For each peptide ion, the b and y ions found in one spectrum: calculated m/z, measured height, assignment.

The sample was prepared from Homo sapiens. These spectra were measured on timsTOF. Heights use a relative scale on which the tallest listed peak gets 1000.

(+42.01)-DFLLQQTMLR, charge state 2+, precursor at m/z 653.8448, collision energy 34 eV
mass=288.203;height=74 [y2]
mass=305.113;height=497 [b2]
mass=418.197;height=183 [b3]
mass=419.243;height=85 [y3]
mass=520.291;height=285 [y4]
mass=531.281;height=93 [b4]
mass=648.350;height=491 [y5]
mass=659.340;height=58 [b5]
mass=776.408;height=968 [y6]
mass=787.398;height=43 [b6]
mass=888.446;height=51 [b7]
mass=889.492;height=1000 [y7]
mass=1002.576;height=185 [y8]

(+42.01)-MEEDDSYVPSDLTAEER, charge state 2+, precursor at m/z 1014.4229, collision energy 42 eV
mass=304.162;height=234 [y2]
mass=432.144;height=460 [b3]
mass=433.204;height=146 [y3]
mass=504.241;height=243 [y4]
mass=547.170;height=358 [b4]
mass=605.289;height=535 [y5]
mass=662.197;height=279 [b5]
mass=718.373;height=239 [y6]
mass=749.229;height=434 [b6]
mass=833.400;height=363 [y7]
mass=912.293;height=473 [b7]
mass=920.432;height=181 [y8]
mass=1011.361;height=164 [b8]
mass=1017.485;height=1000 [y9]
mass=1116.553;height=208 [y10]
mass=1279.616;height=509 [y11]
mass=1366.649;height=230 [y12]
mass=1481.675;height=296 [y13]

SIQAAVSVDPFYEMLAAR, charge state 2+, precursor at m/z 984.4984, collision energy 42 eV
mass=317.193;height=362 [y3]
mass=329.182;height=427 [b3]
mass=400.219;height=266 [b4]
mass=430.277;height=183 [y4]
mass=471.256;height=1000 [b5]
mass=561.318;height=390 [y5]
mass=570.325;height=656 [b6]
mass=657.357;height=395 [b7]
mass=690.360;height=202 [y6]
mass=756.425;height=321 [b8]
mass=853.424;height=422 [y7]
mass=871.452;height=330 [b9]
mass=968.505;height=385 [b10]
mass=1097.545;height=220 [y9]
mass=1115.573;height=289 [b11]
mass=1212.572;height=303 [y10]
mass=1311.640;height=174 [y11]
mass=1398.672;height=248 [y12]
mass=1497.741;height=261 [y13]
mass=1639.815;height=266 [y15]

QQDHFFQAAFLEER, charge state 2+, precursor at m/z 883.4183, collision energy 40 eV
mass=304.162;height=786 [y2]
mass=546.288;height=1000 [y4]
mass=656.279;height=765 [b5]
mass=764.394;height=735 [y6]
mass=835.431;height=418 [y7]
mass=963.489;height=745 [y8]
mass=1110.558;height=531 [y9]
mass=1394.685;height=663 [y11]
mass=1509.712;height=316 [y12]

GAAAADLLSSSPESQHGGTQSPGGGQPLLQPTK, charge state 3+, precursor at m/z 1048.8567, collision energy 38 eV
mass=271.140;height=308 [b4]
mass=342.177;height=1000 [b5]
mass=345.213;height=622 [y3]
mass=457.204;height=532 [b6]
mass=473.272;height=256 [y4]
mass=570.288;height=955 [b7]
mass=586.356;height=250 [y5]
mass=596.838;height=853 [y12(2+)]
mass=640.354;height=551 [y13(2+)]
mass=683.372;height=429 [b8]
mass=704.383;height=385 [y14(2+)]
mass=770.404;height=699 [b9]
mass=796.493;height=590 [y7]
mass=857.436;height=564 [b10]
mass=924.551;height=705 [y8]
mass=944.468;height=256 [b11]
mass=944.487;height=628 [y19(2+)]
mass=976.951;height=385 [b21(2+)]
mass=981.573;height=750 [y9]
mass=988.003;height=237 [y20(2+)]
mass=1038.594;height=532 [y10]
mass=1052.525;height=276 [y21(2+)]
mass=1082.499;height=628 [b24(2+)]
mass=1095.616;height=231 [y11]
mass=1101.051;height=667 [y22(2+)]
mass=1144.567;height=474 [y23(2+)]
mass=1175.039;height=596 [b26(2+)]
mass=1188.083;height=250 [y24(2+)]
mass=1192.668;height=385 [y12]
mass=1231.599;height=673 [y25(2+)]
mass=1279.700;height=199 [y13]
mass=1288.141;height=833 [y26(2+)]
mass=1336.649;height=699 [b29(2+)]
mass=1344.683;height=212 [y27(2+)]
mass=1400.678;height=539 [b30(2+)]
mass=1437.715;height=461 [y29(2+)]
mass=1499.729;height=224 [b32(2+)]
mass=1579.735;height=199 [b17]

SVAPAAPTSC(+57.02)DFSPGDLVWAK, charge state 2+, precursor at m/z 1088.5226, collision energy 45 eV
mass=258.145;height=211 [b3]
mass=355.198;height=127 [b4]
mass=404.229;height=205 [y3]
mass=426.235;height=142 [b5]
mass=497.272;height=1000 [b6]
mass=503.298;height=207 [y4]
mass=616.382;height=150 [y5]
mass=695.372;height=123 [b8]
mass=782.404;height=129 [b9]
mass=788.430;height=78 [y7]
mass=885.483;height=273 [y8]
mass=942.435;height=156 [b10]
mass=972.515;height=201 [y9]
mass=1057.462;height=216 [b11]
mass=1119.583;height=142 [y10]
mass=1204.530;height=108 [b12]
mass=1234.610;height=68 [y11]
mass=1291.562;height=102 [b13]
mass=1394.641;height=131 [y12]
mass=1481.673;height=93 [y13]
mass=1679.773;height=144 [y15]

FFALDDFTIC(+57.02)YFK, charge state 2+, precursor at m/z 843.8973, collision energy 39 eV
mass=294.181;height=607 [y2]
mass=295.144;height=646 [b2]
mass=366.181;height=1000 [b3]
mass=457.245;height=633 [y3]
mass=479.265;height=570 [b4]
mass=594.292;height=335 [b5]
mass=617.275;height=513 [y4]
mass=709.319;height=468 [b6]
mass=730.359;height=874 [y5]
mass=831.407;height=797 [y6]
mass=856.388;height=253 [b7]
mass=957.435;height=335 [b8]
mass=978.475;height=620 [y7]
mass=1093.502;height=222 [y8]
mass=1208.529;height=601 [y9]
mass=1230.550;height=456 [b10]
mass=1321.613;height=563 [y10]
mass=1392.650;height=772 [y11]
mass=1393.613;height=348 [b11]

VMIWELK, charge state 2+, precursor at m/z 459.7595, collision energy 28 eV
mass=231.116;height=448 [b2]
mass=260.197;height=329 [y2]
mass=344.200;height=333 [b3]
mass=389.239;height=111 [y3]
mass=575.319;height=905 [y4]
mass=688.403;height=1000 [y5]
mass=819.443;height=601 [y6]

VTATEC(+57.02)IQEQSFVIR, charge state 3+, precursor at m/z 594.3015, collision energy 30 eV
mass=288.203;height=894 [y2]
mass=387.271;height=160 [y3]
mass=502.251;height=509 [b5]
mass=534.340;height=1000 [y4]
mass=621.372;height=604 [y5]
mass=662.281;height=189 [b6]
mass=749.430;height=509 [y6]
mass=775.365;height=728 [b7]
mass=878.473;height=550 [y7]
mass=903.424;height=278 [b8]
mass=1006.532;height=598 [y8]

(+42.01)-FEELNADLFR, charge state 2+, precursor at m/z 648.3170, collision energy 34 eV
mass=319.129;height=635 [b2]
mass=435.271;height=602 [y3]
mass=448.171;height=1000 [b3]
mass=550.298;height=392 [y4]
mass=561.255;height=354 [b4]
mass=621.336;height=740 [y5]
mass=675.298;height=470 [b5]
mass=735.378;height=359 [y6]
mass=746.336;height=215 [b6]
mass=848.462;height=680 [y7]
mass=977.505;height=812 [y8]
mass=1106.548;height=343 [y9]

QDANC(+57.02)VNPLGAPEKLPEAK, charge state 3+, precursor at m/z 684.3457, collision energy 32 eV
mass=315.130;height=532 [b3]
mass=444.245;height=294 [y4]
mass=456.263;height=746 [y8(2+)]
mass=557.329;height=452 [y5]
mass=625.361;height=976 [y12(2+)]
mass=682.383;height=349 [y13(2+)]
mass=685.424;height=524 [y6]
mass=731.917;height=1000 [y14(2+)]
mass=802.315;height=810 [b7]
mass=868.954;height=667 [y16(2+)]
mass=904.472;height=294 [y17(2+)]
mass=911.520;height=556 [y8]
mass=917.444;height=484 [b17(2+)]
mass=961.986;height=429 [y18(2+)]
mass=1012.452;height=778 [b9]
mass=1039.578;height=413 [y10]

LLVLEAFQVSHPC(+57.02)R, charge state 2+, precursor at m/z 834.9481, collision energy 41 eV
mass=227.175;height=552 [b2]
mass=326.244;height=258 [b3]
mass=432.202;height=1000 [y3]
mass=439.328;height=267 [b4]
mass=569.261;height=357 [y4]
mass=639.408;height=262 [b6]
mass=656.293;height=330 [y5]
mass=755.362;height=330 [y6]
mass=786.476;height=127 [b7]
mass=883.420;height=729 [y7]
mass=914.535;height=271 [b8]
mass=1013.603;height=294 [b9]
mass=1030.489;height=131 [y8]
mass=1100.635;height=177 [b10]
mass=1101.526;height=579 [y9]
mass=1230.568;height=375 [y10]
mass=1237.694;height=299 [b11]
mass=1343.652;height=208 [y11]
mass=1442.721;height=380 [y12]
mass=1494.777;height=339 [b13]

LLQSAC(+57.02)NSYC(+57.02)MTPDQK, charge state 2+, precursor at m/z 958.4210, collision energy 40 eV
mass=442.266;height=1000 [b4]
mass=487.251;height=573 [y4]
mass=513.303;height=906 [b5]
mass=588.299;height=833 [y5]
mass=719.339;height=750 [y6]
mass=874.409;height=760 [b8]
mass=879.370;height=438 [y7]
mass=1042.433;height=427 [y8]
mass=1328.543;height=812 [b11]
mass=1474.576;height=698 [y12]
mass=1561.608;height=385 [y13]